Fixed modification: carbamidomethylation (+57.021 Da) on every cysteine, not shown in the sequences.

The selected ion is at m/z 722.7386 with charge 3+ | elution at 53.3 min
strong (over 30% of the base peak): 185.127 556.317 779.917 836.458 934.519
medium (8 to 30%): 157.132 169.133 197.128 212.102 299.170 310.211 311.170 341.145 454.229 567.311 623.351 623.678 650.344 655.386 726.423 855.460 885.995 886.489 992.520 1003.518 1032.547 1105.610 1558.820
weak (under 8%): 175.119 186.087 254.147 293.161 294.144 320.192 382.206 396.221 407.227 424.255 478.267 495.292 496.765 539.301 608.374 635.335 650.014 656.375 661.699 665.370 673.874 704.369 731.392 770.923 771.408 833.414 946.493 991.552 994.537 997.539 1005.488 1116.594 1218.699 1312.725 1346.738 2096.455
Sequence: LANPVLPDQILHEAVPGNIR (confidence 99%)
Chemical formula: C97H160N28O28
Theoretical neutral mass: 2165.1957 Da
Error: -0.8 ppm
Explained intensity: 87%
Bond coverage: 15 of 19
From protein: General transcription and DNA repair factor IIH helicase subunit XPD (xpd-1, Q9N3L2)
Location: 303-322
Measured neutral mass: 2165.194 Da
Residues whose order the peaks leave open: L1-A2, P16-I19
Annotated peaks: {"a2": 157.132, "internal PV-28": 169.133, "y1": 175.119, "b2": 185.127, "internal AN": 186.087, "internal PV": 197.128, "internal NP": 212.102, "internal VPG": 254.147, "b3": 299.170, "internal PVL": 310.211, "internal NPV": 311.170, "internal PDQ": 341.145, "internal ANPV": 382.206, "b4": 396.221, "internal NPVL": 424.255, "internal LPDQ": 454.229, "b5-17": 478.267, "b5": 495.292, "y9^2": 496.765, "y5": 556.317, "internal PDQIL": 567.311, "b6": 608.374, "y17^3": 623.351, "internal PVLPDQ": 650.344, "y6": 655.386, "b12^2": 656.375, "y12-17^2": 665.370, "y12^2": 673.874, "internal PDQILH": 704.369, "y7": 726.423, "y13^2": 731.392, "y14-18^2": 770.923, "y14-17^2": 771.408, "y14^2": 779.917, "y15^2": 836.458, "y8": 855.460, "y16^2": 885.995, "y16^2+i": 886.489, "y17^2": 934.519, "y18^2": 991.552, "y9": 992.520, "y10": 1105.610, "y11": 1218.699, "y12": 1346.738, "y14": 1558.820}

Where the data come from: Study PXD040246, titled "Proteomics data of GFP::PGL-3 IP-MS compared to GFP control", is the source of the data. Sample species: Caenorhabditis elegans. Recorded for this sample: material: embryos; treatment: heat stress (26 °C); extract: GFP-Trap immunoprecipitation. The protease here was trypsin. MS instrument: Orbitrap Exploris 480 | fragmentation: HCD.